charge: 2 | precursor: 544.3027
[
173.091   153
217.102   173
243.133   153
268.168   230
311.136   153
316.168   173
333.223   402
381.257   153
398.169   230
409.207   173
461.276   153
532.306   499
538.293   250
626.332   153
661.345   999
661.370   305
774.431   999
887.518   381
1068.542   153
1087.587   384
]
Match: EAILEAQSVK (0.99)
Modifications: none; Precursor mass error: -1.1 ppm; Matched intensity: 63%; Bond coverage: 5 of 9; Source protein: Transketolase 2 (tktB, P33570); Observed mass: 1086.591 Da; Order taken from the database: E1-A2, Q7-K10
Fragment ions:
461.276 y4
532.306 y5
661.345 y6
774.431 y7
887.518 y8
538.293 b5-H2O
173.091 a2
1087.587 parent
243.133 int(LE)

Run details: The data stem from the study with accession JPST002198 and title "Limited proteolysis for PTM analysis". Proteins were digested with trypsin. Acquisition instrument: TripleTOF 5600.